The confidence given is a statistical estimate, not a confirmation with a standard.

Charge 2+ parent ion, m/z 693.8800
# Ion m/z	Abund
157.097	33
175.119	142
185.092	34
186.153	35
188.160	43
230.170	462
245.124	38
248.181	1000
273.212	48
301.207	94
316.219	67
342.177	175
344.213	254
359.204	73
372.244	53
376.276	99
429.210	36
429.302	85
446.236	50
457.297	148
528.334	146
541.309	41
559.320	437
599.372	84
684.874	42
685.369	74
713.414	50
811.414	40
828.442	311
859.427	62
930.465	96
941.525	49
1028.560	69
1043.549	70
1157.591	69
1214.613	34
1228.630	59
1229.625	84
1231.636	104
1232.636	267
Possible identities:
#1 [TMT6plex]-NLAANDLSPSR - 0.99
Modified residues: a TMT 6/10/11-plex tag on the N-terminus | Elemental formula: C55[13C]4H100N17[15N]O20 | Calculated mass: 1385.7466 Da | Backbone bonds with an ion: 9 of 10 | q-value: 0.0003 | Source protein: 5-cytosine rRNA methyltransferase NSUN4 (NSUN4, Q96CB9) | Position in protein: 199-209 | Measured neutral mass: 1385.745 Da
Assigned peaks: 175.119: y1, 359.204: y3, 446.236: y4, 559.320: y5, 859.427: y8, 930.465: y9, 1043.549: y10, 344.213: b1, 457.297: b2, 528.334: b3, 599.372: b4, 713.414: b5, 828.442: b6, 941.525: b7, 1028.560: b8, 245.124: y2-NH3, 342.177: y3-NH3, 429.210: y4-NH3, 541.309: y5-H2O, 811.414: b6-NH3, 316.219: a1, 429.302: a2, 684.874: parent-H2O(2+), 685.369: parent-NH3(2+), 157.097: int. SP-CO, 185.092: int. SP, 230.170: tag ion

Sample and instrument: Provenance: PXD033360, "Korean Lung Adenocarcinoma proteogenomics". The sample material stems from Homo sapiens. Experimental condition: material: lung tissue; clinical group: never-smoker lung adenocarcinoma without EGFR or ALK alteration; extract: tryptic peptides, high-pH reversed-phase fraction, global proteome; fraction: 10. The proteins were cleaved with trypsin. Fragmentation: HCD; instrument: Q Exactive.